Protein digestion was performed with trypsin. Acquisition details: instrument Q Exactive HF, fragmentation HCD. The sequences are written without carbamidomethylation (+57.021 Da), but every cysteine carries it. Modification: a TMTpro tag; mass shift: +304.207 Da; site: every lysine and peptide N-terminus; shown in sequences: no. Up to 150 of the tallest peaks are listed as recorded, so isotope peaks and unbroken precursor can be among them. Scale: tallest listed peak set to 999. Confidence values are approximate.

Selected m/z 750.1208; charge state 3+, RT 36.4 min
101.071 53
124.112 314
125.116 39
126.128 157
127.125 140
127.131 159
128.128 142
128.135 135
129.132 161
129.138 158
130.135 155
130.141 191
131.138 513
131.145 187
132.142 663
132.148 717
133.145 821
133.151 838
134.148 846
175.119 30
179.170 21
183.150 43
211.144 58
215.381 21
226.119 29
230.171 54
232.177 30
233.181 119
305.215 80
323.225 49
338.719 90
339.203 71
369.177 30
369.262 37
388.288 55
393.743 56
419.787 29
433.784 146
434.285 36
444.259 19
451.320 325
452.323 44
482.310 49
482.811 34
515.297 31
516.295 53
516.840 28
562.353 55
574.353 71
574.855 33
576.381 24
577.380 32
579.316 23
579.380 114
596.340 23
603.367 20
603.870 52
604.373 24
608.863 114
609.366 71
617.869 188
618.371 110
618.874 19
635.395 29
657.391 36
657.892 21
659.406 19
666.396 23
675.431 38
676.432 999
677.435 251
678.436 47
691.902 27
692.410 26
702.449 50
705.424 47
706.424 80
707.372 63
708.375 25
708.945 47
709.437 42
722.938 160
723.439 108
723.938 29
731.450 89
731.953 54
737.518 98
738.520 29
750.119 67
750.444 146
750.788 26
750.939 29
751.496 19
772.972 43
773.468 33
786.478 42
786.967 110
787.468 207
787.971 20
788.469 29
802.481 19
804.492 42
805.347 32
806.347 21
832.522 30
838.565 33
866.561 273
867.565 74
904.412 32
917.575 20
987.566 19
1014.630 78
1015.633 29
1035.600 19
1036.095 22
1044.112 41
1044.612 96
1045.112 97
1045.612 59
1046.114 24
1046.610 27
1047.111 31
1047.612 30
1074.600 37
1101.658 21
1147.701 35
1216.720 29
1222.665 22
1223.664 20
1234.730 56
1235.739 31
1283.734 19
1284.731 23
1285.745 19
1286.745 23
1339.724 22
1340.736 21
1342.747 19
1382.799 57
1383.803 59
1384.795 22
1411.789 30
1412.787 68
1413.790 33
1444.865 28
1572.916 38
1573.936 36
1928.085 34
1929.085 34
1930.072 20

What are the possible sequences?
KEPPSSPLQPQK
Reliability: 99%
Other contenders: none close

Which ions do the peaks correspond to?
{"451.32": "y1", "579.38": "y2", "676.43": "y3", "338.72": "y3²⁺", "804.49": "y4", "917.58": "y5", "1014.63": "y6", "1101.66": "y7", "1382.80": "y10", "691.90": "y10²⁺", "737.52": "b1", "369.26": "b1²⁺", "866.56": "b2", "433.78": "b2²⁺", "482.31": "b3²⁺", "1147.70": "b5", "574.35": "b5²⁺", "1234.73": "b6", "617.87": "b6²⁺", "666.40": "b7²⁺", "1444.87": "b8", "722.94": "b8²⁺", "1572.92": "b9", "786.97": "b9²⁺", "562.35": "y2-NH3", "659.41": "y3-NH3", "786.48": "y4-H2O", "787.47": "y4-NH3", "1216.72": "b6-H2O", "608.86": "b6-H2O²⁺", "657.39": "b7-H2O²⁺", "838.57": "a2", "750.12": "p³⁺", "183.15": "PL-CO internal", "211.14": "PL internal", "226.12": "QP internal", "339.20": "PLQ internal", "369.18": "PPSS internal", "579.32": "PPSSPL internal", "101.07": "Imm-Q", "305.22": "whole tag", "126.13": "reporter", "127.13": "reporter", "127.13": "reporter", "128.13": "reporter", "128.14": "reporter", "129.13": "reporter", "129.14": "reporter", "130.14": "reporter", "130.14": "reporter", "131.14": "reporter", "131.15": "reporter", "132.14": "reporter", "132.15": "reporter", "133.15": "reporter", "133.15": "reporter", "134.15": "reporter", "434.29": "b2²⁺ 13C", "452.32": "y1 13C", "482.81": "b3²⁺ 13C", "574.86": "b5²⁺ 13C", "609.37": "b6-H2O²⁺ 13C", "618.37": "b6²⁺ 13C", "618.87": "b6²⁺ 13C2", "657.89": "b7-H2O²⁺ 13C", "677.44": "y3 13C", "678.44": "y3 13C2", "692.41": "y10²⁺ 13C", "723.44": "b8²⁺ 13C", "723.94": "b8²⁺ 13C2", "738.52": "b1 13C", "788.47": "y4-NH3 13C", "867.57": "b2 13C", "1015.63": "y6 13C", "1235.74": "b6 13C", "1383.80": "y10 13C", "1384.80": "y10 13C2"}

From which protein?
La-related protein 4B (LARP4B, Q92615), residues 659 to 670.

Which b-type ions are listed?
b1, b2, b3, b5, b6, b7, b8 and b9.

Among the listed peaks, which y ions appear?
y1, y2, y3, y4, y5, y6, y7 and y10.

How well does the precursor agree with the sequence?
The deviation from the calculated m/z of 750.1209 is -0.1 ppm.